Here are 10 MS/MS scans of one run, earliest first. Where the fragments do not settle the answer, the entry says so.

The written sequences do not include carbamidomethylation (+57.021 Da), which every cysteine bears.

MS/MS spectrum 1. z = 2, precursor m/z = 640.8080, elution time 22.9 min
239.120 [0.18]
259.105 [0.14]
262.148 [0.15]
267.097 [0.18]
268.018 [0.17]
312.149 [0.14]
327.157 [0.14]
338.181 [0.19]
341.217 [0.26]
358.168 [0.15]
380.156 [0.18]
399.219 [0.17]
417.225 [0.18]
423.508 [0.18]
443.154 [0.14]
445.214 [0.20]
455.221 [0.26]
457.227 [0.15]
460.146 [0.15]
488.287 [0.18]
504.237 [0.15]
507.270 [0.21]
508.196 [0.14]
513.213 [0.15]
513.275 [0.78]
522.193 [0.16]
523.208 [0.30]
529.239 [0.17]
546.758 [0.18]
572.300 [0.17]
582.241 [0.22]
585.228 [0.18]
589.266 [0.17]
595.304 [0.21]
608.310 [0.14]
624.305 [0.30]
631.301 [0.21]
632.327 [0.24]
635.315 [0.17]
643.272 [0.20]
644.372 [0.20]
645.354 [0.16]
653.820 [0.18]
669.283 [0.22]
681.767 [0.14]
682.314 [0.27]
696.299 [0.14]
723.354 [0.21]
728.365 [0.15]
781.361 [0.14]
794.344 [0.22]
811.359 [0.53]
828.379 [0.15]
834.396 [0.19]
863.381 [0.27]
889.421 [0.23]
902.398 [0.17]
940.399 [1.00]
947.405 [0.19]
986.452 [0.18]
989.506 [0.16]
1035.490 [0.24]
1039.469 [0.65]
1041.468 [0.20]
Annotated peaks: {"940.399": "y7", "1039.469": "y8", "811.359": "y6", "682.314": "y5", "341.217": "b3", "338.181": "y2"}
Candidate sequences: {"QLVEESQEYR": 0.99}
Intensity explained: 21%

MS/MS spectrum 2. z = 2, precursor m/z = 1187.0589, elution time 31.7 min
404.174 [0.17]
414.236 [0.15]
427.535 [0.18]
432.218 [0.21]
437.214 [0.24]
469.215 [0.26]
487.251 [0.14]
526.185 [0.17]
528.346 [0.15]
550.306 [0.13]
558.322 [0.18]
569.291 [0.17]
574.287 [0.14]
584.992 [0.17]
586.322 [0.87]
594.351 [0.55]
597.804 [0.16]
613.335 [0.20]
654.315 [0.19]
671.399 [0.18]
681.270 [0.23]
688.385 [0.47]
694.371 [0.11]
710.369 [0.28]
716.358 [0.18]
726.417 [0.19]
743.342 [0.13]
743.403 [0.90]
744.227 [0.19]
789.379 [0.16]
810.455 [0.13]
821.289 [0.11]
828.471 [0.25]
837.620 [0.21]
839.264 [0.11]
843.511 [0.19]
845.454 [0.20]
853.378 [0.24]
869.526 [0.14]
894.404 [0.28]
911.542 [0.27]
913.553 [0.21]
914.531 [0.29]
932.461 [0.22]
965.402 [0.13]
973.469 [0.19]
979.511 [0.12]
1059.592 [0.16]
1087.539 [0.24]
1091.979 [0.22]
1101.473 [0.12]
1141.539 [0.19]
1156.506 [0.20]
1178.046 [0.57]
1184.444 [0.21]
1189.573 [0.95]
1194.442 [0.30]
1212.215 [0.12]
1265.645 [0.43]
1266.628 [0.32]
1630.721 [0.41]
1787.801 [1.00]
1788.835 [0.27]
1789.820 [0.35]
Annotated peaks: {"1787.801": "y17", "743.403": "y7", "586.322": "b6", "1178.046": "precursor-H2O++", "1630.721": "b16", "894.404": "y17++", "1087.539": "y10", "432.218": "y4", "1141.539": "y11-NH3", "558.322": "a6", "569.291": "b6-NH3", "487.251": "b5"}
Candidate sequences: {"VVSSNVPDENSSANETPTLGEAR": 0.60}

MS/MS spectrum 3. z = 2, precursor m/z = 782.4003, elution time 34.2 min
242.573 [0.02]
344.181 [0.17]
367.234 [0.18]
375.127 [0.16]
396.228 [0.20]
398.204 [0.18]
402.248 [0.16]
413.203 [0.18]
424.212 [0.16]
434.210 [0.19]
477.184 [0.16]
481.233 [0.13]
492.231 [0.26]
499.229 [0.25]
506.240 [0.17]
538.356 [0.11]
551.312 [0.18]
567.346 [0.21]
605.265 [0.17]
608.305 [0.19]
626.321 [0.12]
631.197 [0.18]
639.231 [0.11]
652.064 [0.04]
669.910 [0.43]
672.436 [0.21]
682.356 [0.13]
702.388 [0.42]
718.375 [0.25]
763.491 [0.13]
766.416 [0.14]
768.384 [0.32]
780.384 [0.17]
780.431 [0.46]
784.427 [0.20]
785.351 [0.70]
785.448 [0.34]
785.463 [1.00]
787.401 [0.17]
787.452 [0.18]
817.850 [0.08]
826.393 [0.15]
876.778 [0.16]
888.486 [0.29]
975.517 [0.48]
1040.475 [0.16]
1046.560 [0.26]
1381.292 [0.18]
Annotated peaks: {"975.517": "y9", "702.388": "y6", "888.486": "y8", "1046.560": "y10", "784.427": "y7-NH3", "413.203": "b4-H2O", "344.181": "b3", "402.248": "y3"}
Candidate sequences: {"ETISSASSVTQALNR": 0.90}
Intensity explained: 20%

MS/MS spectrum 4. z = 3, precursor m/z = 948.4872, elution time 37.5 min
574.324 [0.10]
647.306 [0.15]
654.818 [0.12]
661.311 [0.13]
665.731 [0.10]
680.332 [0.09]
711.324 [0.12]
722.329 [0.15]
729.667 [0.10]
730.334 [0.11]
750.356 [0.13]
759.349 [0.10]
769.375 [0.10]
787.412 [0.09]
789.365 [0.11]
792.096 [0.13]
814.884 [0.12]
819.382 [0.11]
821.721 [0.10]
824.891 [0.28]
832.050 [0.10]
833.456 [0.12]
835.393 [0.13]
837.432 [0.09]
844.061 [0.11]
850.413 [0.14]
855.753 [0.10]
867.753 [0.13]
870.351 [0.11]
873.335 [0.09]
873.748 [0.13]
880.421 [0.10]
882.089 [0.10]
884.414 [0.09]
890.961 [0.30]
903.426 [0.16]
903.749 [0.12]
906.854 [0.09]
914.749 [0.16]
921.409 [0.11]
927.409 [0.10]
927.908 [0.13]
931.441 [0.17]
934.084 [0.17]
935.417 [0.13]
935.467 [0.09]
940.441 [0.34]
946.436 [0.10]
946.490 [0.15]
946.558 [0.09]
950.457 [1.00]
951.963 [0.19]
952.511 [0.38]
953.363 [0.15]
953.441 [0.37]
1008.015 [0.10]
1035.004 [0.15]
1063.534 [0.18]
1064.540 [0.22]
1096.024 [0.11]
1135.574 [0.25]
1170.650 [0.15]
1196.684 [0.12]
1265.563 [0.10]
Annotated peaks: {"890.961": "b17++", "824.891": "y16++", "1135.574": "y22++", "1064.540": "y10 13C", "1063.534": "y10", "833.456": "b16++", "574.324": "b5", "880.421": "y17-NH3++"}
Candidate sequences: {"TPYLVLSGHVKPGQTSDPQSGFATVEK": 0.60}

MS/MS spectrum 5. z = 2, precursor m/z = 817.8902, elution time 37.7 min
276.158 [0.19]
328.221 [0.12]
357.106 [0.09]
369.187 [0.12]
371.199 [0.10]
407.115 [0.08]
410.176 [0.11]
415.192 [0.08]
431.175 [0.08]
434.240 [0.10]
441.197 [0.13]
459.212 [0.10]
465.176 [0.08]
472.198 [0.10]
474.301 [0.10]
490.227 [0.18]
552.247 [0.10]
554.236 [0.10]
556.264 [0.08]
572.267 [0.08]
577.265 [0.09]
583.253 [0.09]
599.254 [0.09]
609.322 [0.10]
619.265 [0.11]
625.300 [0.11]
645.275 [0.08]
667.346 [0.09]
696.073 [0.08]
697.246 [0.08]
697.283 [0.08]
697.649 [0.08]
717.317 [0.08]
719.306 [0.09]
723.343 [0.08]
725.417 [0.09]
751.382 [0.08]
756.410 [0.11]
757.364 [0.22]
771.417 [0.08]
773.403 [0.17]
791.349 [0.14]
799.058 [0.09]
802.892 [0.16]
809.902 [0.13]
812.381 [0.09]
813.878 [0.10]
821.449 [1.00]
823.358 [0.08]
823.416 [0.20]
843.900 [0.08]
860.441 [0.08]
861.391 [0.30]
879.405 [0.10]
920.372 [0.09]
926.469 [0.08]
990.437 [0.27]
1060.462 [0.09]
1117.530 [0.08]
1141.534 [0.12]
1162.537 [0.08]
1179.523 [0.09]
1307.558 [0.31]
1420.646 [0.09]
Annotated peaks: {"1307.558": "y11", "861.391": "y7", "990.437": "y8", "490.227": "y4", "328.221": "b3", "619.265": "y5", "1420.646": "y12", "1060.462": "y9-NH3", "645.275": "y11-H2O++"}
Candidate sequences: {"TLLETSELEEEDAR": 0.90}
Intensity explained: 19%

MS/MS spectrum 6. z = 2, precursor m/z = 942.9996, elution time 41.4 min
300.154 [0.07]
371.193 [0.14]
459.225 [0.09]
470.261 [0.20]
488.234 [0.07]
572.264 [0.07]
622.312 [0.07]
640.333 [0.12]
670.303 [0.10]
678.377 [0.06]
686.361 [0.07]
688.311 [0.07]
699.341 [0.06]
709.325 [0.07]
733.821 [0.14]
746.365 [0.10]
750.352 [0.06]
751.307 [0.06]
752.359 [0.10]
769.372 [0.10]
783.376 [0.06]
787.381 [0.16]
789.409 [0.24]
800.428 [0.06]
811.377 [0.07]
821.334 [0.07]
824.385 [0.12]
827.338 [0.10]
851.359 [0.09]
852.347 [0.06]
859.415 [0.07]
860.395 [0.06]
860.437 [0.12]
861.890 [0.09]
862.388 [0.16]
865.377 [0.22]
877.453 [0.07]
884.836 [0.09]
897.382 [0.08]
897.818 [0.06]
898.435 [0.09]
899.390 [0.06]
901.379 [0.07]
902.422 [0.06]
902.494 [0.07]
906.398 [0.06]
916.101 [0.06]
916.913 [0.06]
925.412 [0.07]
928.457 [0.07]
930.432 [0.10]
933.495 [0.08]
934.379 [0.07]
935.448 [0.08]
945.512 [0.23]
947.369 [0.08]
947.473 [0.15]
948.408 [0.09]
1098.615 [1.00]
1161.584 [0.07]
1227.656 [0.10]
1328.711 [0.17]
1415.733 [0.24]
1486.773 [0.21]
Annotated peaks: {"1098.615": "y11", "1415.733": "y14", "789.409": "y8", "1486.773": "y15", "470.261": "b5", "1328.711": "y13", "787.381": "b8", "640.333": "b7-H2O", "769.372": "b8-H2O", "1227.656": "y12", "902.494": "y9", "300.154": "b3"}
Candidate sequences: {"AEVVASTEPVIGDVNSGIK": 0.90}
Intensity explained: 37%

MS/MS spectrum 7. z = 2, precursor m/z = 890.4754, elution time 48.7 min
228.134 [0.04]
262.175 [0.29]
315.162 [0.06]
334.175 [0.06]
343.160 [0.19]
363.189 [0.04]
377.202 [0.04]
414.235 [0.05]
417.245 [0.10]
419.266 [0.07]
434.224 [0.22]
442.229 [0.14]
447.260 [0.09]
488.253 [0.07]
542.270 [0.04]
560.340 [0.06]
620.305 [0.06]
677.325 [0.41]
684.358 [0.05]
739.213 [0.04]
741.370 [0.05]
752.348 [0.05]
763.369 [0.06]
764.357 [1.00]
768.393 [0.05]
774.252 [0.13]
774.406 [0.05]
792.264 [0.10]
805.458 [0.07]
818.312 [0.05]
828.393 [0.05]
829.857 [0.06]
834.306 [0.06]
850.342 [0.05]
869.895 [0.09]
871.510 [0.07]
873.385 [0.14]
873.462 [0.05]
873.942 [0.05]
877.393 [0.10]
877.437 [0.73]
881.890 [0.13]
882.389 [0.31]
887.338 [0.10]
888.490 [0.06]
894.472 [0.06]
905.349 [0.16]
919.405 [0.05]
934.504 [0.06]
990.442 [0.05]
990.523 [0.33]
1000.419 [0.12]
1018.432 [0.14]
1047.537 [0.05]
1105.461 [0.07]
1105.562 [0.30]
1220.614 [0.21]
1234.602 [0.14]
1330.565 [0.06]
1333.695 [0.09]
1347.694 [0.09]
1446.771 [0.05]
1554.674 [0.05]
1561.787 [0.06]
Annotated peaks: {"1220.614": "y11", "1333.695": "y12", "447.260": "b4", "419.266": "a4", "488.253": "y9-NH3++", "560.340": "b5", "334.175": "b3", "774.406": "y7-H2O", "1446.771": "y13", "363.189": "y3"}
Candidate sequences: {"VSFIINNISTTNIESK": 0.90}
Intensity explained: 10%

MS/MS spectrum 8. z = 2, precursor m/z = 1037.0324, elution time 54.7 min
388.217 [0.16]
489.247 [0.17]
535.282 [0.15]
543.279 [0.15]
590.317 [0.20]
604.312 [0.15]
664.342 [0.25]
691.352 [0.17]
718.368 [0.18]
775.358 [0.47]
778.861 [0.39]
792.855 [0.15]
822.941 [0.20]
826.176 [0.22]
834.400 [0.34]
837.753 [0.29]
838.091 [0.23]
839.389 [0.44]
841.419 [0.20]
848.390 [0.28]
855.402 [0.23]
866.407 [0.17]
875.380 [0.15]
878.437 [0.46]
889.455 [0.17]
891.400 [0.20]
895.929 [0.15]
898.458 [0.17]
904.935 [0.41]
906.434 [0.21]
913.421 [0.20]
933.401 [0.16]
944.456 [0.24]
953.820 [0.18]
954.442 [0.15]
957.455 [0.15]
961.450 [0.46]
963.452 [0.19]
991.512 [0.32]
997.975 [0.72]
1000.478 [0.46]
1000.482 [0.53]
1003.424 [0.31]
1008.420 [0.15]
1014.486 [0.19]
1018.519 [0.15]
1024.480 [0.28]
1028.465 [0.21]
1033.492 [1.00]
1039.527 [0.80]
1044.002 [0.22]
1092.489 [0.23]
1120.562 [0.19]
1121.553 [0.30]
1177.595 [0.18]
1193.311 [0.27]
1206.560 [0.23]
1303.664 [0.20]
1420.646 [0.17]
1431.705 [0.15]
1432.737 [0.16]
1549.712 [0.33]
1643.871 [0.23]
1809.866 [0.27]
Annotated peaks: {"1643.871": "y14", "1303.664": "y11", "590.317": "y5", "718.368": "y6", "898.458": "b8", "543.279": "b5", "1431.705": "y12"}
Candidate sequences: {"SENVLVQQACILQSNLEK": 0.90}
Intensity explained: 7%

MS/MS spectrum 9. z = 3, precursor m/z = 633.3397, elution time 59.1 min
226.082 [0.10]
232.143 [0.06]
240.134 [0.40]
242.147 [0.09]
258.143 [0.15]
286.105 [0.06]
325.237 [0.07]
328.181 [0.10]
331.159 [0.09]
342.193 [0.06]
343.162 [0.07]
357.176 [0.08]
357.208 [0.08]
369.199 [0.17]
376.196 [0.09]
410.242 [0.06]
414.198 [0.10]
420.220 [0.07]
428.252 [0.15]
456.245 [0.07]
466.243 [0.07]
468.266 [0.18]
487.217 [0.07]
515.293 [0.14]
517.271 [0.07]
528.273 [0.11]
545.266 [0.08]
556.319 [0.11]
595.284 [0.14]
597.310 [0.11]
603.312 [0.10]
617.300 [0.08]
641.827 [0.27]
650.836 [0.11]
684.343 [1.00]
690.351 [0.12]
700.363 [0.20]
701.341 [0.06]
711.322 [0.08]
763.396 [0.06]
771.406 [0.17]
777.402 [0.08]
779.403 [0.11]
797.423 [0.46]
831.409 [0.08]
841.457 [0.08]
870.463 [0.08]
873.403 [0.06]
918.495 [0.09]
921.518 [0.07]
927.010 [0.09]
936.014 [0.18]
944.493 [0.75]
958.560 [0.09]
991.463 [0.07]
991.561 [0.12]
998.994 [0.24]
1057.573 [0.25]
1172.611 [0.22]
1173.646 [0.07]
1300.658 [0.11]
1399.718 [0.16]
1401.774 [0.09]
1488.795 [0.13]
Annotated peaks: {"684.343": "y6", "944.493": "y8", "797.423": "y7", "240.134": "b3-H2O", "641.827": "y11-H2O++", "1057.573": "y9", "1172.611": "y10", "700.363": "y12++", "468.266": "y4", "771.406": "y14++", "369.199": "y3", "1399.718": "y12", "428.252": "b5", "258.143": "b3", "597.310": "y5", "1300.658": "y11", "779.403": "y7-H2O", "650.836": "y11++", "414.198": "internal-AVQD", "242.147": "internal-VAA", "870.463": "y16++", "841.457": "b9", "357.176": "internal-QDL", "357.208": "b4", "343.162": "internal-VQD", "456.245": "internal-VQDL", "232.143": "y2", "410.242": "b5-H2O"}
Candidate sequences: {"GTVVAAVQDLFISEVHGR": 0.99}
Intensity explained: 63%

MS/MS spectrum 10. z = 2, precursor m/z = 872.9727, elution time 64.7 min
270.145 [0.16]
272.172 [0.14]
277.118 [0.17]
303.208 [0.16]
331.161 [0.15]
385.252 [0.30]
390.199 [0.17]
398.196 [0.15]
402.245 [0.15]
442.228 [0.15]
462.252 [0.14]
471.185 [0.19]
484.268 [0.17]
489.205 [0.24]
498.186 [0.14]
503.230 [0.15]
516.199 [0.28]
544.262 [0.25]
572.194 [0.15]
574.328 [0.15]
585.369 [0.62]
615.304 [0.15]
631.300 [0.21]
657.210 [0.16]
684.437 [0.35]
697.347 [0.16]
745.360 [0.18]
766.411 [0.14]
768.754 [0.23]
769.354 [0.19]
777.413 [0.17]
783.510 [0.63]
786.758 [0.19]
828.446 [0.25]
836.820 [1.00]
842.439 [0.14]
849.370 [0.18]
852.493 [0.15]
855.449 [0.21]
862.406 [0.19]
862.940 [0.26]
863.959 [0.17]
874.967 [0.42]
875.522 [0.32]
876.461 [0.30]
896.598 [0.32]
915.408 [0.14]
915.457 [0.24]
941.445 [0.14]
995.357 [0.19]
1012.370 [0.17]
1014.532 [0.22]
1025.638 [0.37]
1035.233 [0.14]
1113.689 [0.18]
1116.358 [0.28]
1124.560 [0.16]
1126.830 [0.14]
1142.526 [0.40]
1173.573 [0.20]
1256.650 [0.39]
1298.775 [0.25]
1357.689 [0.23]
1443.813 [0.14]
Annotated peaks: {"783.510": "y7", "585.369": "y5", "1025.638": "y9", "684.437": "y6", "896.598": "y8", "385.252": "y3", "516.199": "b7-H2O", "1298.775": "y12", "849.370": "b10", "863.959": "precursor-H2O++", "331.161": "internal-GSSV", "272.172": "y2"}
Candidate sequences: {"GSSAGSSVSELVVSLIPR": 0.90}
Intensity explained: 25%

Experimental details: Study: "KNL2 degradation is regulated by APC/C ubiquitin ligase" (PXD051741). This sample is of Arabidopsis thaliana origin. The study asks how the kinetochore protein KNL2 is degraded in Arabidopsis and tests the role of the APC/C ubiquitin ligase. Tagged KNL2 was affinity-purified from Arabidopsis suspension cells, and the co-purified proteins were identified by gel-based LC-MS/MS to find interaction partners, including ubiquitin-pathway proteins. Sample conditions: extract: IgG bead affinity purification, in-gel tryptic digest. Proteins were subjected to digestion with trypsin. The data come from maXis.